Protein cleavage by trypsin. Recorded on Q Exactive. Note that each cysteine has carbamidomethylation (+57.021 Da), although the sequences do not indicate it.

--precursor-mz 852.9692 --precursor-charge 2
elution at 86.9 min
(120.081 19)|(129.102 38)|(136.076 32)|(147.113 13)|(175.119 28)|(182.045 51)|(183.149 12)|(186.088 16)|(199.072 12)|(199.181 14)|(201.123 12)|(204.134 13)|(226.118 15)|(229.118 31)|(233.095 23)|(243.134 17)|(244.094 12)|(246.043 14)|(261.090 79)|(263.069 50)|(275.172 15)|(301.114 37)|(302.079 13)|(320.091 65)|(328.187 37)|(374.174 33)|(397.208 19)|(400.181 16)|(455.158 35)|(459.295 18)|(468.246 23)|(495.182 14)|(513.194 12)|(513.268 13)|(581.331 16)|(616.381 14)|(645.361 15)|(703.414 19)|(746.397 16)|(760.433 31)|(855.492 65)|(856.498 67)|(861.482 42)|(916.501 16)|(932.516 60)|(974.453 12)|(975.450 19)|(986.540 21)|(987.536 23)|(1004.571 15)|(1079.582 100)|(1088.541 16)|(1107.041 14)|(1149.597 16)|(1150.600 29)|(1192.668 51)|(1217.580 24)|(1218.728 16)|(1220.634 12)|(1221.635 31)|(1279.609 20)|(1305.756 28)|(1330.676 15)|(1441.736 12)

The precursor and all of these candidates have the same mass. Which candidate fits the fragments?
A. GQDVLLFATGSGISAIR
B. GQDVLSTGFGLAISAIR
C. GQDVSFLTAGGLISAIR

Candidate A, GQDVLLFATGSGISAIR. How many b and y ions match? 13 for A, 9 for B and 7 for C.

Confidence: 0.99
Fragment matches:
175.119,y1
616.381,y6
703.414,y7
760.433,y8
861.482,y9
932.516,y10
1079.582,y11
1192.668,y12
1305.756,y13
186.088,b2
301.114,b3
400.181,b4
513.268,b5
328.187,internal DVL
120.081,immonium F